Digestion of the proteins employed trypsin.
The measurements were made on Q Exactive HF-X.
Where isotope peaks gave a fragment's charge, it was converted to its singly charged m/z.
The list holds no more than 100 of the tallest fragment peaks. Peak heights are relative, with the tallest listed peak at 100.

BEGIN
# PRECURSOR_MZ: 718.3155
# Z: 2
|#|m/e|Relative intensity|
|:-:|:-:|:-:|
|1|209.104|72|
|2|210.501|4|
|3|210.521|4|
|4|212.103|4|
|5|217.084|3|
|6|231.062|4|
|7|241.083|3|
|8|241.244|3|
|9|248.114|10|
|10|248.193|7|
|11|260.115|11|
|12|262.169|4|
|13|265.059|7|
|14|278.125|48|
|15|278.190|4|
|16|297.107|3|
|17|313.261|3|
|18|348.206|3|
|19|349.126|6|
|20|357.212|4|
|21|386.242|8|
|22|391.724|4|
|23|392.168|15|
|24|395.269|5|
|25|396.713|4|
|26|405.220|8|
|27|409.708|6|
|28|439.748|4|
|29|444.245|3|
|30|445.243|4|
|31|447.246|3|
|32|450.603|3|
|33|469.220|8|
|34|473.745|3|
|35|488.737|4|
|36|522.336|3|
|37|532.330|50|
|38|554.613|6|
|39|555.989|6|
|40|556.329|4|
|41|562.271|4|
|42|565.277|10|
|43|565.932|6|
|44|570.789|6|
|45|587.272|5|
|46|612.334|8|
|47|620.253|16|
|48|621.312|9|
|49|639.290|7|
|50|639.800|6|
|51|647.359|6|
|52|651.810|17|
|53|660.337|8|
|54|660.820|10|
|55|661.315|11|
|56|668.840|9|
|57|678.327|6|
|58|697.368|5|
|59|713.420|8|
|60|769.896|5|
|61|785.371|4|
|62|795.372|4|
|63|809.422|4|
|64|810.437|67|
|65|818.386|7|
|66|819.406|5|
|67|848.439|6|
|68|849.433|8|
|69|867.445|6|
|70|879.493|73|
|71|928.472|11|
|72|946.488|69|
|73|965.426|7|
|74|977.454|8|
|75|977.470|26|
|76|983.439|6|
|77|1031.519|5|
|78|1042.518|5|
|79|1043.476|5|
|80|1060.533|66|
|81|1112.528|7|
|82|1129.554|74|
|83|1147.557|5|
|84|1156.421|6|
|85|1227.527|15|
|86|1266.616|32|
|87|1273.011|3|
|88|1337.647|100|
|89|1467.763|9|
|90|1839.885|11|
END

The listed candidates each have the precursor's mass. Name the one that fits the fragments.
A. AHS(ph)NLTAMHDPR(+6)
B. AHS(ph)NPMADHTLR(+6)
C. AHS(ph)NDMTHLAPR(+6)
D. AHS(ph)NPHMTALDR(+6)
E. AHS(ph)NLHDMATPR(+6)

The answer is AHS(ph)NPMADHTLR(+6), option B.

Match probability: 99%
Peak labels:
1129.554	y10-H3PO4
209.104	b2
946.488	y8
1060.533	y9
532.330	y4
278.125	b3-H3PO4
1266.616	y11-H3PO4
620.253	b6-H3PO4
392.168	b4-H3PO4
1227.527	y10
928.472	y8-H2O
565.277	y10-H3PO4^2
849.433	y7
647.359	y5
1042.518	y9-H2O
395.269	y3
212.103	int(NP)
473.745	y8^2